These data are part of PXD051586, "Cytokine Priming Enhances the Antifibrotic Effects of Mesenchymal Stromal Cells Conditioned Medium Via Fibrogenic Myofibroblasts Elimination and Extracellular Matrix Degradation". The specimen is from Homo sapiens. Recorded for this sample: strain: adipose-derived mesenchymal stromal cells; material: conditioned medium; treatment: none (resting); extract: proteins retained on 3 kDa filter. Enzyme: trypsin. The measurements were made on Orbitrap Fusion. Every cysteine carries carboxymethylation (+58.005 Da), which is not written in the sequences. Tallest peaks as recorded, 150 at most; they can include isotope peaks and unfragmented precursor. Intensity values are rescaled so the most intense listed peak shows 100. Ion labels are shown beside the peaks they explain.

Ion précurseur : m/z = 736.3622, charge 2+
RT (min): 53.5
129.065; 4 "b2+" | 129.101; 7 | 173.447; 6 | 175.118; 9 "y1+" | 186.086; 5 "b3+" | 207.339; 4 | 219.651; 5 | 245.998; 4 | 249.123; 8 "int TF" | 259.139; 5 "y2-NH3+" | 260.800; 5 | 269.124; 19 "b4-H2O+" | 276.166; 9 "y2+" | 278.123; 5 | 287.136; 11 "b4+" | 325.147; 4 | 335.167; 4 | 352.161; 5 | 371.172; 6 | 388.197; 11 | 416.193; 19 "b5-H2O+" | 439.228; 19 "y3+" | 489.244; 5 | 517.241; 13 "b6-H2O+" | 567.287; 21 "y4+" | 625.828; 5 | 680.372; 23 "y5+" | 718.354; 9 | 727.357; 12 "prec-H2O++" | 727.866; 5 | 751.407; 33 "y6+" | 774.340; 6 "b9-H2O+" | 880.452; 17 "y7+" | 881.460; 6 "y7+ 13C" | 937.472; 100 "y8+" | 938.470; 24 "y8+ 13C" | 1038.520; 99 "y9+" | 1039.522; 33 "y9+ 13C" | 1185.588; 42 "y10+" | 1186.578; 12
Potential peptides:
1. AGGTFTGEALQYTR (high)
Theoretical neutral mass: 1470.7103 Da | Share of listed intensity explained: 84% | Bonds covered: 12 of 13 | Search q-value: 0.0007 | Measured neutral mass: 1470.710 Da